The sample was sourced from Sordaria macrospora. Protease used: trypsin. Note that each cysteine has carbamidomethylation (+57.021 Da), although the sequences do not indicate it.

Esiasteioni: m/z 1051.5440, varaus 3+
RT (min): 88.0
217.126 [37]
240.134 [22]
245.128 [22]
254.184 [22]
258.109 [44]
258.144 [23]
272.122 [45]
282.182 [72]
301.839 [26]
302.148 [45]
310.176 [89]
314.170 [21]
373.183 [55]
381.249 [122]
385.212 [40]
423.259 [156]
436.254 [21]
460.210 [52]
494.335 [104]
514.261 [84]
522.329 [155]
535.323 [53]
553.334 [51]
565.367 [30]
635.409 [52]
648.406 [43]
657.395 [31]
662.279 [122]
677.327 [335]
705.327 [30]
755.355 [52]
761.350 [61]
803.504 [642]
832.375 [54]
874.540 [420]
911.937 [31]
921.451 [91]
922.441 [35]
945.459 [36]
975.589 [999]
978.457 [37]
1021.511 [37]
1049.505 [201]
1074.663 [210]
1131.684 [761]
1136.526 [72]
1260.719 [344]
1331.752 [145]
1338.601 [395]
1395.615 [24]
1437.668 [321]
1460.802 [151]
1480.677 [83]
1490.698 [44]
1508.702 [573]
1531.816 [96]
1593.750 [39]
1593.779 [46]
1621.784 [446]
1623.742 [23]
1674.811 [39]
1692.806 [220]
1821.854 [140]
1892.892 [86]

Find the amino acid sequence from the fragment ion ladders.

Since the precursor at m/z 1051.5440 has charge 3+, its neutral mass is 3151.610 Da.

y ions, from the C-terminus, starting at water plus a proton (19.018):
y2 310.176: +291.158 = a gap that may be K + Y (this step gives no order)
y3 423.259: +113.083 = L/I
y4 522.329: +99.070 = V
y5 635.409: +113.080 = L/I
y7 803.504: +168.095 = a gap that may be A + P (this step gives no order)
y8 874.540: +71.036 = A
y9 975.589: +101.049 = T
y10 1074.663: +99.074 = V
y11 1131.684: +57.021 = G
y12 1260.719: +129.035 = E
y13 1331.752: +71.033 = A
y14 1460.802: +129.050 = E
Going from the last y ion to the whole peptide (MH+): 1691.82 = a gap that this step does not resolve

Reading the b ions from the N-terminus, with a proton (1.007) as the start:
b(n) 514.261: +513.254 = a gap that this step does not resolve
b(n) 677.327: +163.066 = Y
b(n) 921.451: +244.124 = a gap that may be F + P, or L/I + M (this step gives no order)
b(n) 978.457: +57.006 = G
b(n) 1049.505: +71.048 = A
b(n) 1136.526: +87.021 = S
b(n) 1338.601: +202.075 = a gap that may be A + M, or D + S (this step gives no order)
b(n) 1437.668: +99.067 = V
b(n) 1508.702: +71.034 = A
b(n) 1621.784: +113.082 = L/I
b(n) 1692.806: +71.022 = A
b(n) 1821.854: +129.048 = E
b(n) 1892.892: +71.038 = A

Putting the steps together: <513.254>Y<244.124>GAS<202.075>VALAEAEGVTA<168.095>LVL<291.158>. This is not a full sequence. Mass does not tell L from I, so L stands for either.

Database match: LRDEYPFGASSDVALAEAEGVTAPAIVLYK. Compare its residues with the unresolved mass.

513.254 Da is LRDE, whose residues add up to 513.255.
244.124 Da is PF, whose residues add up to 244.121.
202.075 Da is SD, whose residues add up to 202.059.
168.095 Da is PA, whose residues add up to 168.090.
291.158 Da is YK, whose residues add up to 291.158.
The peptide's calculated mass is 3151.608 Da.

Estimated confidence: 99%
Fragment matches: 240.134 (APA internal); 245.128 (PF internal); 258.109 (AEG internal); 258.144 (GVT internal); 272.122 (AEA internal); 282.182 (PAI internal); 302.148 (PFG internal); 310.176 (y2); 314.170 (LAE internal); 381.249 (PAIV internal); 423.259 (y3); 494.335 (PAIVL internal); 514.261 (b4); 522.329 (y4); 635.409 (y5); 657.395 (PAIVLY internal); 677.327 (b5); 803.504 (y7); 874.540 (y8); 921.451 (b7); 975.589 (y9); 978.457 (b8); 1021.511 (a9); 1049.505 (b9); 1074.663 (y10); 1131.684 (y11); 1136.526 (b10); 1260.719 (y12); 1331.752 (y13); 1338.601 (b12); 1437.668 (b13); 1460.802 (y14); 1490.698 (b14-18); 1508.702 (b14); 1531.816 (y15); 1621.784 (b15); 1674.811 (b16-18); 1692.806 (b16); 1821.854 (b17); 1892.892 (b18)